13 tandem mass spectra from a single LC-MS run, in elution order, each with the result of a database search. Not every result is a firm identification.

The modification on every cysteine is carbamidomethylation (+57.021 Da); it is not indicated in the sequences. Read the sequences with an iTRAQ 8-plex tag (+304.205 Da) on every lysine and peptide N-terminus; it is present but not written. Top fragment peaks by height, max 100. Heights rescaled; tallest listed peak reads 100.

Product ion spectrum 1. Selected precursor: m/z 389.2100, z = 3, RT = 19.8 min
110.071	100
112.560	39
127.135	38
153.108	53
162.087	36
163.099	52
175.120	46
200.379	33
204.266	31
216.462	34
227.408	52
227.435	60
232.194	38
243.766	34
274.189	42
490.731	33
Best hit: unidentified

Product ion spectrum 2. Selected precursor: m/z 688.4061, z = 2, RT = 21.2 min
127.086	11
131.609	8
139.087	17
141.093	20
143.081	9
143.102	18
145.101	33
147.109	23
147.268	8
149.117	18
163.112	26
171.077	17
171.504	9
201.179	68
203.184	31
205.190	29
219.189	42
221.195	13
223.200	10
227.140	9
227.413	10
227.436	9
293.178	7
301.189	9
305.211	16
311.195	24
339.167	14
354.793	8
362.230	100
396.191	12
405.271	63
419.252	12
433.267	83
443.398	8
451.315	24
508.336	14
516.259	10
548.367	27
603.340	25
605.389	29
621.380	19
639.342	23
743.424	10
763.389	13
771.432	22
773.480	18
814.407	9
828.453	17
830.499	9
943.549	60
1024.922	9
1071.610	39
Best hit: no confident match

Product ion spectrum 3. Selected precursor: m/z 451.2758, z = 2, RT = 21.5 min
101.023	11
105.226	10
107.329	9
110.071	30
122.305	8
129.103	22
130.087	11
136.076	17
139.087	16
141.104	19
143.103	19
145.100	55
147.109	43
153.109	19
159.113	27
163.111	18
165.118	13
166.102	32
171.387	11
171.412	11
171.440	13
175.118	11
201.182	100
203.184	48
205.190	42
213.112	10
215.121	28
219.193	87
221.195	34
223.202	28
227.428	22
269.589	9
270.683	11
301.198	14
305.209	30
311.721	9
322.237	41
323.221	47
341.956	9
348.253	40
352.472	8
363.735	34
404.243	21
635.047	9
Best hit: unknown

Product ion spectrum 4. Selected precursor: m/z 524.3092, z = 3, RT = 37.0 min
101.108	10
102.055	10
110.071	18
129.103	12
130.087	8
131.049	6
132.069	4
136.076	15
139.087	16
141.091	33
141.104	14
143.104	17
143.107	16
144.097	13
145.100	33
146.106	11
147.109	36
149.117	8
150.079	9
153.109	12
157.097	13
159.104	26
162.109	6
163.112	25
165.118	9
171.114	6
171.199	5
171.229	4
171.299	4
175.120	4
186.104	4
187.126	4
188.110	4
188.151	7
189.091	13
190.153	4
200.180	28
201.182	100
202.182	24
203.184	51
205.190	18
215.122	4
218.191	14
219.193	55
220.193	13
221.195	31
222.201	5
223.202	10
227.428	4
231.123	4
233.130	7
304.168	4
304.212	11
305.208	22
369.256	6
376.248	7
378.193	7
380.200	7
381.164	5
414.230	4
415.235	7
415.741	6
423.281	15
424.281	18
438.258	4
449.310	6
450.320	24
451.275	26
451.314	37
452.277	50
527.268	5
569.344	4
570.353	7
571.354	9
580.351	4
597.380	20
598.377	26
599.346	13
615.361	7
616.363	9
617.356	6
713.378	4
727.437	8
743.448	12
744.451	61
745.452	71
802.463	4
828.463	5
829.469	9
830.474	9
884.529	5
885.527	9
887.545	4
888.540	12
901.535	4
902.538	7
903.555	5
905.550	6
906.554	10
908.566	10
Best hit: no confident match

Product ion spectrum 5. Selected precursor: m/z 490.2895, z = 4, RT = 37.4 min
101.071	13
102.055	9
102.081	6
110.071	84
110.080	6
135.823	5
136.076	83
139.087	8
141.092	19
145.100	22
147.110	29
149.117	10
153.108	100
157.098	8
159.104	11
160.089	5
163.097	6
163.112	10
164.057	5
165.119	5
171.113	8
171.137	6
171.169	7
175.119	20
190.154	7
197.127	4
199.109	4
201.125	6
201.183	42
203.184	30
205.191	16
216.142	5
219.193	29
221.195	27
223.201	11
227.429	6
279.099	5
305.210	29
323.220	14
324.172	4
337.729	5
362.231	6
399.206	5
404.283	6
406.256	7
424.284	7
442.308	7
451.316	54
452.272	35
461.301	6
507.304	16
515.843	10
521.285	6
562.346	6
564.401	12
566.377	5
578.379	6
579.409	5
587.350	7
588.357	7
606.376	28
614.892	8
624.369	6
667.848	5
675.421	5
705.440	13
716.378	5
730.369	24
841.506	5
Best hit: FYDPTFKK
Probability: 0.85
Fragment assignments:
mz,ion
136.076,Imm-Y
451.316,y1
452.272,b1
305.210,tag ion
606.376,y5-NH3^2+
730.369,b3
515.843,y3^2+
614.892,y5^2+
442.308,y2^2+
424.284,a1
587.350,a2
566.377,y4^2+

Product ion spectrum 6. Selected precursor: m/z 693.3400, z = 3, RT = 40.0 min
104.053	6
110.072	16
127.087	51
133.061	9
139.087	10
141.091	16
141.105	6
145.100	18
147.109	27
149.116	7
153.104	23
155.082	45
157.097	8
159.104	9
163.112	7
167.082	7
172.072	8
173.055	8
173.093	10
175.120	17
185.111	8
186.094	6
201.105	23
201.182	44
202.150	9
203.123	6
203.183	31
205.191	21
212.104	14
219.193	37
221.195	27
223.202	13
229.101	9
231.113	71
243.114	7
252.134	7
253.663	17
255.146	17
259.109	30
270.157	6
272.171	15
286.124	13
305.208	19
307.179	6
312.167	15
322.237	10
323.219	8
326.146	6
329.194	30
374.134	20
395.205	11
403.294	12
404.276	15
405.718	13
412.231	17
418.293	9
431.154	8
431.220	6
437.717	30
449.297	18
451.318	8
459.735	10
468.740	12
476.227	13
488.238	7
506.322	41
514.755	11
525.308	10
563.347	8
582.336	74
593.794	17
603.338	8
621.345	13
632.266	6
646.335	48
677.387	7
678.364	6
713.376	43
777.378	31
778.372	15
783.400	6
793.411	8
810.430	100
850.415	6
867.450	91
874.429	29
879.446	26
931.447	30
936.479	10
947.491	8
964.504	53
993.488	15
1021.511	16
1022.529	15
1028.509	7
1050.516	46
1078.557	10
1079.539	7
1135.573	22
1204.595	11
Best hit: unidentified

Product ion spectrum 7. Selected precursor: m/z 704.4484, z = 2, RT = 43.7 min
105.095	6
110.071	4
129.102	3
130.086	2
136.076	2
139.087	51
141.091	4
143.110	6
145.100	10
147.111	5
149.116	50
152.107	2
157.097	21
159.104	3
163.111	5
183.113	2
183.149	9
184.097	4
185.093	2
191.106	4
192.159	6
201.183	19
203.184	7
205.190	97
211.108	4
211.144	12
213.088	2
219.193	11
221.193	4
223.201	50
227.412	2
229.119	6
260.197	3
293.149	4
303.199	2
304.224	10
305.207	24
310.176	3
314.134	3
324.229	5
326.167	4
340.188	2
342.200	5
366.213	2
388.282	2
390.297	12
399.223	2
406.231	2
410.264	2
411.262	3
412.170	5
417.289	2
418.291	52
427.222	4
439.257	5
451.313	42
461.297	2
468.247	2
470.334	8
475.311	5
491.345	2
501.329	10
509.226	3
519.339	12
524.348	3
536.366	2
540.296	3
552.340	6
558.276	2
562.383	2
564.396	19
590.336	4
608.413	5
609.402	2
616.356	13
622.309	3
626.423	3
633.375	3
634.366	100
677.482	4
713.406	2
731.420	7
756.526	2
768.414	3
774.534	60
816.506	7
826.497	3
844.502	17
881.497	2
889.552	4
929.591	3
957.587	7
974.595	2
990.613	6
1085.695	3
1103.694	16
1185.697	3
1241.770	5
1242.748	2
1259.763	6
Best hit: LTDPLLK
Probability: 0.45
Other possibilities: ITDPLLK - 0.45
The sequence fits with Ile and with Leu.
Fragment assignments for the leading candidate:
mz,ion
634.366,b3
774.534,y4
418.291,b1
451.313,y1
564.396,y2
844.502,b5
616.356,b3-H2O
519.339,b2
390.297,a1
501.329,b2-H2O
731.420,b4
816.506,a5
957.587,b6
990.613,y6
889.552,y5
677.482,y3
326.167,int DPL
826.497,b5-H2O
929.591,a6
314.134,int TDP
713.406,b4-H2O
756.526,y4-H2O
491.345,a2

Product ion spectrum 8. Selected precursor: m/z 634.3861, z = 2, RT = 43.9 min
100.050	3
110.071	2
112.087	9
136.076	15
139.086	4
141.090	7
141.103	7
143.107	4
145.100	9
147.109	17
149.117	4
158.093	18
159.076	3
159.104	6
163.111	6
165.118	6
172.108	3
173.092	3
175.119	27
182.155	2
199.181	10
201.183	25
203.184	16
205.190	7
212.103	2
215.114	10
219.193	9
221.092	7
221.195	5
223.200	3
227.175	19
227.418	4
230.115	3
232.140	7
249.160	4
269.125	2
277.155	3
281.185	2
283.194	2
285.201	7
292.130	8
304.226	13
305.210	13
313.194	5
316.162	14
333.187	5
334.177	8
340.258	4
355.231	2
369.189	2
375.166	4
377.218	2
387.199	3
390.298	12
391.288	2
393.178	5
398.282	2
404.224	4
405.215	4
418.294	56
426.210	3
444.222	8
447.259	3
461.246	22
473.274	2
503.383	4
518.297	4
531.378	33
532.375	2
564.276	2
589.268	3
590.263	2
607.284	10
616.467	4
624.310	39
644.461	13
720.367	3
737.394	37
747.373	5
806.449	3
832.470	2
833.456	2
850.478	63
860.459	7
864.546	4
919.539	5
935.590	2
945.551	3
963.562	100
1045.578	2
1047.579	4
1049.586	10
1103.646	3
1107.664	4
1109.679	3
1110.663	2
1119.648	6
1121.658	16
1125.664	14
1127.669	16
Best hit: LLIYTQGR
Probability: 0.45
Other possibilities: LLIYQTGR - 0.40
These differ by one swap of neighbours.
Fragment assignments for the leading candidate:
mz,ion
850.478,y7
418.294,b1
624.310,y5
737.394,y6
531.378,b2
175.119,y1
461.246,y4
227.175,int LI
158.093,y1-NH3
136.076,Imm-Y
644.461,b3
390.298,a1
607.284,y5-NH3
215.114,y2-NH3
199.181,int LI-CO
112.087,Imm-R-NH3
444.222,y4-NH3
232.140,y2
393.178,int YTQ
503.383,a2
616.467,a3
249.160,int IY-CO
375.166,int YTQ-H2O
230.115,int TQ
720.367,y6-NH3
277.155,int IY
212.103,int TQ-H2O
833.456,y7-NH3
832.470,y7-H2O

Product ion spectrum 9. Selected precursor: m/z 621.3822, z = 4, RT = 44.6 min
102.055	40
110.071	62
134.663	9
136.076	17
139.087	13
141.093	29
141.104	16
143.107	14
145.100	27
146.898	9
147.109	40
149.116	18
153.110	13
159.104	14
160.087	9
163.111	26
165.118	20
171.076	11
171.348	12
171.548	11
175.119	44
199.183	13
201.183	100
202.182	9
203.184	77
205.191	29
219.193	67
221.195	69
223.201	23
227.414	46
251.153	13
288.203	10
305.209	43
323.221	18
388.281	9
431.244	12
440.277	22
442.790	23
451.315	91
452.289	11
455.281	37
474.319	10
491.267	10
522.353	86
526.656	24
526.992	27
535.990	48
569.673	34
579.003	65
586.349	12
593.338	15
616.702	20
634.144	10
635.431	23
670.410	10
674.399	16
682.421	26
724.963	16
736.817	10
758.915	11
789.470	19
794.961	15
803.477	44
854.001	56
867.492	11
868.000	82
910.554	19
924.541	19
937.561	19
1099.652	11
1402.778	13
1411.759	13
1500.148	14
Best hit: FKPRPELEELLAK
Probability: 0.90
Fragment assignments:
mz,ion
451.315,y1
522.353,y2
868.000,b9^2+
579.003,b9^3+
535.990,b8^3+
803.477,b8^2+
305.209,tag ion
102.055,Imm-E
455.281,b6^3+
682.421,b6^2+
442.790,b2^2+
635.431,y3
616.702,b10^3+
924.541,b10^2+
794.961,b8-NH3^2+
593.338,int PRPEL
452.289,b1

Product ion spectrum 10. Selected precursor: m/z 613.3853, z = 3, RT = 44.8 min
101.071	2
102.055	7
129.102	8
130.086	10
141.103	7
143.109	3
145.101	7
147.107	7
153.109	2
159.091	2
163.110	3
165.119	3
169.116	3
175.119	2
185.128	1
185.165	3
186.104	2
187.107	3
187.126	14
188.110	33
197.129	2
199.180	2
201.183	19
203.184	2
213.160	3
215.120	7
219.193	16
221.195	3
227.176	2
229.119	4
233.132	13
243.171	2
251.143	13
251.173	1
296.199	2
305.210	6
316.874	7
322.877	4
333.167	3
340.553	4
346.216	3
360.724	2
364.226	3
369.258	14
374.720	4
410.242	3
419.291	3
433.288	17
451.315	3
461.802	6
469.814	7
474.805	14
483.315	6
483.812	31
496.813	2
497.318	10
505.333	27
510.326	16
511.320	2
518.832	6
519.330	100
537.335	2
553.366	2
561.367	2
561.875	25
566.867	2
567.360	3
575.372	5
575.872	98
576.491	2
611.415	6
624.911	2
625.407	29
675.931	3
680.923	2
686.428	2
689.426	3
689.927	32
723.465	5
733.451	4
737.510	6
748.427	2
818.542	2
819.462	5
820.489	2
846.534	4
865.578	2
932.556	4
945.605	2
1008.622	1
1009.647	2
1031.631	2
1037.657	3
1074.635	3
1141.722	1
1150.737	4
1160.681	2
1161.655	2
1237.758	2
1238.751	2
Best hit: no peptide assigned

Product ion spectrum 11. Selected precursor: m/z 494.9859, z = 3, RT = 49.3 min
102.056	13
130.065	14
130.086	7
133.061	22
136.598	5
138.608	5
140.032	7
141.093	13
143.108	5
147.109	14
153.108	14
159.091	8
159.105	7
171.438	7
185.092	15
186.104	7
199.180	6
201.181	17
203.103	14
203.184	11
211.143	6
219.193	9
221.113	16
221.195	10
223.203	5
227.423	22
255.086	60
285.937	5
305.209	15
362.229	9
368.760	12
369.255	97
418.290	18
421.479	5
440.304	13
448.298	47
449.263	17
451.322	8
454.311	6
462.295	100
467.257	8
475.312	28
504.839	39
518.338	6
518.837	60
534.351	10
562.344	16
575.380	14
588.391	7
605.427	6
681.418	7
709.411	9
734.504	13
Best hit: KWLLITT
Probability: 0.55
Fragment assignments:
mz,ion
462.295,b2^2+
369.255,b1^2+
518.837,b3^2+
221.113,y2
305.209,tag ion
203.103,y2-H2O
575.380,b4^2+
102.056,y1-H2O
159.091,Imm-W

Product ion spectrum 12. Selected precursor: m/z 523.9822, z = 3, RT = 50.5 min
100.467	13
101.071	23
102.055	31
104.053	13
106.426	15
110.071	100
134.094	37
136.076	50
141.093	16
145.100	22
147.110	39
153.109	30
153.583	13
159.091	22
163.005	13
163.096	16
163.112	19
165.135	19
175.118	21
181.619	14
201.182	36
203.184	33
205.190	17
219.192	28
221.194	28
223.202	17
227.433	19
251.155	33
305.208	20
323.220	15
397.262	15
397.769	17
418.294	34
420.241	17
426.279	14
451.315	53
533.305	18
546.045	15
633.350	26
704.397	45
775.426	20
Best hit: no reliable match

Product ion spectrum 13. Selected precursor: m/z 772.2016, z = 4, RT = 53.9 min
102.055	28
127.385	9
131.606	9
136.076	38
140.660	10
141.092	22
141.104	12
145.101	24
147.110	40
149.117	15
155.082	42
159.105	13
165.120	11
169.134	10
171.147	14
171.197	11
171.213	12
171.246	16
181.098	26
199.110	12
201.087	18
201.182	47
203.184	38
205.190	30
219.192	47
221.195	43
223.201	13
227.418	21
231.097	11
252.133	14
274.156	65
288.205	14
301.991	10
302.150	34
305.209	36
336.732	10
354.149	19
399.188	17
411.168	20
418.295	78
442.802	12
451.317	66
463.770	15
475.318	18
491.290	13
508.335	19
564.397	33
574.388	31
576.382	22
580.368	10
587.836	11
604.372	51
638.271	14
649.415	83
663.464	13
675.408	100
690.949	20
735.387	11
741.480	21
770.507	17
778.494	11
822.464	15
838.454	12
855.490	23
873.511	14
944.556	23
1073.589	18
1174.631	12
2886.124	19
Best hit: IWAPTAETSTELTGLKDVIK
Probability: 0.99
Fragment assignments:
mz,ion
675.408,b3
418.295,b1
451.317,y1
604.372,b2
305.209,tag ion
564.397,y2
102.055,Imm-E
855.490,b5-H2O
944.556,b6
576.382,a2
741.480,y8^2+
690.949,y7^2+
1073.589,b7
399.188,int PTAE
873.511,b5
663.464,y3
1174.631,b8
778.494,y4

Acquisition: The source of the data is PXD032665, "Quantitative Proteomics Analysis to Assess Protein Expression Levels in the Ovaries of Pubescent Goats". Sample source (organism): Capra hircus. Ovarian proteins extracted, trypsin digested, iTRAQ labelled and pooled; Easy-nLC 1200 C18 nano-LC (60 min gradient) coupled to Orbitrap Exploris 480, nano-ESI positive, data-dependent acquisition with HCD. Sample details: strain: Anhui white goat; material: ovary; itraq mix: prepubertal and pubertal ovaries. The proteins had been digested by trypsin.